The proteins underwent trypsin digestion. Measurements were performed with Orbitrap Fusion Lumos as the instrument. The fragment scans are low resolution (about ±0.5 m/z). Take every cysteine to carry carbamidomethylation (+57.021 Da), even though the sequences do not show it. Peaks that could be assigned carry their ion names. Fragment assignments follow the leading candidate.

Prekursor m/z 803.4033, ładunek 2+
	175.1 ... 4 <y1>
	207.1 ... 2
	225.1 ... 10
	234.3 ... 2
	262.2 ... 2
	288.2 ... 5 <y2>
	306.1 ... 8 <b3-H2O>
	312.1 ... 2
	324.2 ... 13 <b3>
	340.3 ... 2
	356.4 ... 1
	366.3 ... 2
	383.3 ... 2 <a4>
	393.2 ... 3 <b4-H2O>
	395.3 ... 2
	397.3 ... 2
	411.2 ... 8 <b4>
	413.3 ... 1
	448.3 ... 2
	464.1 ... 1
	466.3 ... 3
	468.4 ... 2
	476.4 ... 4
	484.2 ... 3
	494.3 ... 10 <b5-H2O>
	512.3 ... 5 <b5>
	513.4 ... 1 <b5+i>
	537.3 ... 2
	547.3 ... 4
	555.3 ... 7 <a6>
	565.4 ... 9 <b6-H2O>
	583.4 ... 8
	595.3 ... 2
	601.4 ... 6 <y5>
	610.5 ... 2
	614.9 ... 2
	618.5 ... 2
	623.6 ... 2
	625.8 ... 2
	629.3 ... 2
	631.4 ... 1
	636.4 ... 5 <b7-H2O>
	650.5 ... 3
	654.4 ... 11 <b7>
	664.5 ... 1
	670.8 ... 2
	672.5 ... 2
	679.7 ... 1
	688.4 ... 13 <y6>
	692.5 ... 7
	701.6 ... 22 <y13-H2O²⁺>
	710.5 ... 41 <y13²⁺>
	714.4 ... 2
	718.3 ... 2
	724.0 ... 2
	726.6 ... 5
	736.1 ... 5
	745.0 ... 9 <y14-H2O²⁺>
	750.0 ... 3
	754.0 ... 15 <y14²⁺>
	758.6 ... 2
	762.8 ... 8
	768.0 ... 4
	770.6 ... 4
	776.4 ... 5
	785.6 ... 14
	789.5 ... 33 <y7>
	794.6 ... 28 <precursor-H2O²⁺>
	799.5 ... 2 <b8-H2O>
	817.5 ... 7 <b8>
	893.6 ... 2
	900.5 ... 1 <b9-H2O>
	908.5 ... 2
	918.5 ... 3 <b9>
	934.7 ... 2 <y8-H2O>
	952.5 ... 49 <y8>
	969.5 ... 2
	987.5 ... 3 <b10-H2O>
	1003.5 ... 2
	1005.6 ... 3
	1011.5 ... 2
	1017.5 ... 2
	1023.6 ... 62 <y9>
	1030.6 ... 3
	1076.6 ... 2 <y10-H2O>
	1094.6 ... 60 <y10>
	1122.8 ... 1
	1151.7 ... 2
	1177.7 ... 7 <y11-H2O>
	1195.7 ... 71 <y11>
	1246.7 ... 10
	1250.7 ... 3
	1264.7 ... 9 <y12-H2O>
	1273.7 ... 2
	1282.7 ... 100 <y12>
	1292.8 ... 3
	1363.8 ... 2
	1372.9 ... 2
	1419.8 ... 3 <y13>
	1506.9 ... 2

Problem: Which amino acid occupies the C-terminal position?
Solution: Arginine (R)

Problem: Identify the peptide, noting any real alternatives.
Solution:
* VSHSTAAYTSGQQLR - 0.99